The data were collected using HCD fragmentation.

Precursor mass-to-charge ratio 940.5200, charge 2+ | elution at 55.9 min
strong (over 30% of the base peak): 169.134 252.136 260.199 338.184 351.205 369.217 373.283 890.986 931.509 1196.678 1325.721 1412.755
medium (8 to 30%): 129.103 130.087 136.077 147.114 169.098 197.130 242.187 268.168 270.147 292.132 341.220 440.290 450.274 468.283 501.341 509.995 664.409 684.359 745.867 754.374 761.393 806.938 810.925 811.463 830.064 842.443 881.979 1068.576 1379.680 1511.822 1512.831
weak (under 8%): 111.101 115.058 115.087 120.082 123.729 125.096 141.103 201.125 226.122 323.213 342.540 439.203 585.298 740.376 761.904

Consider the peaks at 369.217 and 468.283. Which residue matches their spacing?
The peaks are 99.066 apart, matching valine (V) with residue mass 99.068.

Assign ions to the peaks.
890.99 y15(2+), 1412.76 y11, 369.22 b4, 351.21 b4-18, 1196.68 y9, 931.51 precursor-18(2+), 169.13 a2, 260.20 y2, 252.14 int. PAT-18, 1325.72 y10, 373.28 y3, 197.13 b2, 1068.58 y8, 147.11 y1, 501.34 y4, 450.27 b5-18, 270.15 int. PAT, 806.94 y13(2+), 754.37 b13(2+), 810.93 b14(2+), 468.28 b5, 129.10 y1-18, 136.08 imm Y, 1511.82 y12, 1379.68 b12, 169.10 int. PA, 341.22 a4, 745.87 b13-17(2+), 664.41 y5, 881.98 y15-18(2+), 268.17 b3, 684.36 b7, 242.19 y2-18, 842.44 y14(2+), 440.29 a5, 292.13 int. YQ, 130.09 y1-17, 439.20 int. FYQ, 141.10 int. PA-28, 201.13 int. TV, 120.08 imm F

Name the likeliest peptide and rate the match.
1) VPATVSEKQEFYQLLK (near certain, 99%)

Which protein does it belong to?
Ran-binding protein 6 (RANBP6, O60518), residues 9 to 24.

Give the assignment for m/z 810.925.
m/z 810.925 is assigned as b14(2+), that is, the first 14 residues (VPATVSEKQEFYQL), charge 2+.